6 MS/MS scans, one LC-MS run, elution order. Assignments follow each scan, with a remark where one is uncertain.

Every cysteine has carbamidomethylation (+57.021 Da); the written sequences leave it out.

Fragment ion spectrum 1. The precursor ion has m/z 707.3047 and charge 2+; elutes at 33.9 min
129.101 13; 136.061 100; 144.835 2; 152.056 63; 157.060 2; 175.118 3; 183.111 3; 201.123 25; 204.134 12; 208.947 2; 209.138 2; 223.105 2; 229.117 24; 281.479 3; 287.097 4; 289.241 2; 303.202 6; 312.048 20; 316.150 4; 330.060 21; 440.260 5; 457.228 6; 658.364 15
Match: VESSS(ph)GEAFHVGK (confidence 0.90); or VESS(ph)SGEAFHVGK (confidence 0.10)
Protein: Alpha-2-HS-glycoprotein (AHSG, P12763); Cleavage: one end was not made by the enzyme
Ions assigned (best match): 201.123 -> a2, 229.117 -> b2, 658.364 -> y6, 129.101 -> y1-H2O, 204.134 -> y2, 303.202 -> y3, 457.228 -> y9-H3PO4^2, 440.260 -> y4, 316.150 -> b3

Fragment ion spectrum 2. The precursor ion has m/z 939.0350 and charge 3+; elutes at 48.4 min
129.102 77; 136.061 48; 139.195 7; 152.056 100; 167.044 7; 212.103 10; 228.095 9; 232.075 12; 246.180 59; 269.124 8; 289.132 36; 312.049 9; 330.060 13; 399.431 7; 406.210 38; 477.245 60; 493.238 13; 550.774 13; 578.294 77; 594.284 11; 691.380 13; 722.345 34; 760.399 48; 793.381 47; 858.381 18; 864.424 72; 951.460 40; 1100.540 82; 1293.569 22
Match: KGGSYTQAASS(ph)DSAQGS(ph)DVS(ph)LTACKV (confidence 0.40); or KGGSYTQAASSDS(ph)AQGS(ph)DVS(ph)LTACKV (confidence 0.35); or KGGSYTQAAS(ph)SDSAQGS(ph)DVS(ph)LTACKV (confidence 0.15)
Protein: HLA class I histocompatibility antigen, A alpha chain (HLA-A, P04439)
Ions assigned (best match): 578.294 -> y5, 864.424 -> b9, 477.245 -> y4, 246.180 -> y2, 760.399 -> y7-H3PO4, 793.381 -> b8, 951.460 -> b10, 406.210 -> y3, 289.132 -> b6-NH3^2, 722.345 -> b7, 1293.569 -> b14-H3PO4, 858.381 -> y7, 493.238 -> b5, 691.380 -> y6, 232.075 -> int. AC, 594.284 -> b6

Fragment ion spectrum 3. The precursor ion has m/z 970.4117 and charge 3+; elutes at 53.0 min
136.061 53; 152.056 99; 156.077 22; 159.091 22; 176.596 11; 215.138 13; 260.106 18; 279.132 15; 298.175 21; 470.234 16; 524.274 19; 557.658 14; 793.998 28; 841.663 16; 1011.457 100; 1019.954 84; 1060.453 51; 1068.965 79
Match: unassigned

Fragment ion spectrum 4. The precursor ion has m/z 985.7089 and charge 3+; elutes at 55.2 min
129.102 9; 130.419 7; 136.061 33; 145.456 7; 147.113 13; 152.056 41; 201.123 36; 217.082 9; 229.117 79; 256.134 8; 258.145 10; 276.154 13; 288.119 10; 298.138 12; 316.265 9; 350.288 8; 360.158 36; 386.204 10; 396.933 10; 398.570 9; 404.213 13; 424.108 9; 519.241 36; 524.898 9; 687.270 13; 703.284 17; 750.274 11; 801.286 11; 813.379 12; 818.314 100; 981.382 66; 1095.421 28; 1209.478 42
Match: VEMMSEAALNGNGDDLNNYDS(ph)DDQEK picked at isotope +1 (confidence 0.90)
Protein: CAP-Gly domain-containing linker protein 1 (CLIP1, P30622)
Ions assigned: 818.314 -> y7-H3PO4, 229.117 -> b2, 981.382 -> y8-H3PO4, 201.123 -> a2, 519.241 -> y4, 360.158 -> b3, 1095.421 -> y9-H3PO4, 703.284 -> y6-H3PO4, 404.213 -> y3, 147.113 -> y1, 276.154 -> y2, 288.119 -> int. SEA, 386.204 -> y3-H2O, 258.145 -> y2-H2O, 129.102 -> y1-H2O, 217.082 -> int. SE

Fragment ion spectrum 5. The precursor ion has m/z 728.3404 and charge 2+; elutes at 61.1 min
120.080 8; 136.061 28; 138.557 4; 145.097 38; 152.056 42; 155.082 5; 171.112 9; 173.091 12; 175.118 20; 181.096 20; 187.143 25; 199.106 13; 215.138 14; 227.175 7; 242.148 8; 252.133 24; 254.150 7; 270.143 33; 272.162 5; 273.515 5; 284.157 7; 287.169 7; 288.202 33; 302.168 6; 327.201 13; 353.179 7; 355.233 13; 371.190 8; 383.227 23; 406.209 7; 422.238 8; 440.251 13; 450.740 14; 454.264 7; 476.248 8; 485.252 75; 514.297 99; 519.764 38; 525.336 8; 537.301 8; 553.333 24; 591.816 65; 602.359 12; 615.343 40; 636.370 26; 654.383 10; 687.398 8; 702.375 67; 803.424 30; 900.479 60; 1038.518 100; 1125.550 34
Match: TLSSS(ph)PTSTPELR (confidence 0.80); or TLSS(ph)SPTSTPELR (confidence 0.10); or TLS(ph)SSPTSTPELR (confidence 0.05)
Protein: Multiple PDZ domain protein (MPDZ, O75970)
Ions assigned (best match): 514.297 -> y4, 485.252 -> y9-H3PO4^2, 702.375 -> y6, 900.479 -> y8, 615.343 -> y5, 288.202 -> y2, 803.424 -> y7, 187.143 -> a2, 175.118 -> y1, 181.096 -> int. PT-H2O, 215.138 -> b2, 450.740 -> y8^2, 199.106 -> int. PT, 171.112 -> int. PT-CO, 371.190 -> b4-H2O, 284.157 -> b3-H2O, 302.168 -> b3

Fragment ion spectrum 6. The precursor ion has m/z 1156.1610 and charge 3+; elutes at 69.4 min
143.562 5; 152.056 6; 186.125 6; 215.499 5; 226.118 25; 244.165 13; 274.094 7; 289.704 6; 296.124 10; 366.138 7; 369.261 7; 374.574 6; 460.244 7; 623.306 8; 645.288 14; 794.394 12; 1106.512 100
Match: S(ph)EGFELYNNSTQN(deam)GSPESPQLPWAEYSEPK (confidence 0.30); or S(ph)EGFELYN(deam)NSTQNGSPESPQLPWAEYSEPK (confidence 0.05); or S(ph)EGFELYNN(deam)STQNGSPESPQLPWAEYSEPK (confidence 0.05); or SEGFELYNNSTQNGSPES(ph)PQLPWAEYSEPK picked at isotope +1 (confidence 0.05)
Ions assigned (best match): 1106.512 -> y9, 226.118 -> int. PQ, 645.288 -> b6-H3PO4, 244.165 -> y2, 623.306 -> y5, 460.244 -> y4

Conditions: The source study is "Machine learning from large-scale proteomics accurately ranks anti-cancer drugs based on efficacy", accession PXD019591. The biological source of the sample is Homo sapiens. Proteomic and phosphoproteomic profiling of a panel of AML, esophageal and hepatocellular carcinoma cell lines, each grown in three independent cultures, to train a machine learning model that ranks anti-cancer drugs by efficacy. Runs are basal profiles without drug treatment. Experimental condition: material: cancer cell line. Digestion of the proteins employed trypsin. Spectra from Q Exactive Plus.